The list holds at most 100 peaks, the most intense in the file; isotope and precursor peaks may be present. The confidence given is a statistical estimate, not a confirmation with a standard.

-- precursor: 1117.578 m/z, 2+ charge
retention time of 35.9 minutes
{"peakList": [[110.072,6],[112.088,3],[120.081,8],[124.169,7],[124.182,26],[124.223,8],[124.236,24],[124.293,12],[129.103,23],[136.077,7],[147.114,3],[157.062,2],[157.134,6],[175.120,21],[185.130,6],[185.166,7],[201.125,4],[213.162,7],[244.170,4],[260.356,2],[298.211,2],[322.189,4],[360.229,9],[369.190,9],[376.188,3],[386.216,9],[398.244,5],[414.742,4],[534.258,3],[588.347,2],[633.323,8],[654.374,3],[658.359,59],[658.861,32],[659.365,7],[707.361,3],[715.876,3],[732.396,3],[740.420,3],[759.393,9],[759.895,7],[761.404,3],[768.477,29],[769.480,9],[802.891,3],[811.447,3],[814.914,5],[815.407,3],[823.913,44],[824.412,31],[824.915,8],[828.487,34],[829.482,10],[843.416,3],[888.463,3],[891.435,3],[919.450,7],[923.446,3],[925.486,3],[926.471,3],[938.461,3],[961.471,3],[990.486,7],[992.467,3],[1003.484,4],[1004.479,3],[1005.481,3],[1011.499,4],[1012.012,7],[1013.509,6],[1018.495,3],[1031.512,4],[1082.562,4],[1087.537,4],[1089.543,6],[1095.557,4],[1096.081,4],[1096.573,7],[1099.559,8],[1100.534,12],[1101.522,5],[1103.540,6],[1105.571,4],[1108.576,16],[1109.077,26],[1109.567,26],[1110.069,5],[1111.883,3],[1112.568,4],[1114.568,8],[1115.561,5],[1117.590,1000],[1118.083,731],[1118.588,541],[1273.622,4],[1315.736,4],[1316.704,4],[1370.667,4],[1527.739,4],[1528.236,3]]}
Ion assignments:
  175.120 y1 +R
  828.487 y7
  658.359 y12(2+)
  715.876 y13(2+) +D
  759.393 y14(2+) +S
  823.913 y15(2+) +E
  1011.499 y18(2+) +FLD
  213.162 b2 +VI
  360.229 b3 +F
  588.347 b5 +LD
  919.450 b8 +ESD
  990.486 b9 +A
  740.420 y6-NH3
  1013.509 y9-NH3
  1114.568 y10-NH3
  707.361 y13-NH3(2+)
  814.914 y15-H2O(2+)
  185.166 a2
  1108.576 parent-H2O(2+)
  1109.077 parent-NH3(2+)
  157.134 int(AL-CO)
  185.130 int(AL)
  376.188 int(FLD)
  112.088 imm. R-NH3
  120.081 imm. F
  658.861 y12(2+) 13C
  659.365 y12(2+) 13C2
  759.895 y14(2+) 13C
  824.412 y15(2+) 13C
  824.915 y15(2+) 13C2
Peptide matches: {"VIFLDESDALTSDAQNALRR": "99%"}
PTMs: none | Chemical formula: C95H156N28O34 | Explained intensity: 13% | Order not shown by the fragments: V1-I2, L4-D5, L10-D13, A14-R19

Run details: The study covers Nitratidesulfovibrio vulgaris str. Hildenborough and Methanococcus maripaludis S2. Sample conditions: material: whole cells; medium: CCMA medium, anaerobic, 37 °C; time: stationary phase. Enzymatic digestion was performed using trypsin. Precursors were fragmented using HCD; instrument: Orbitrap Exploris 480.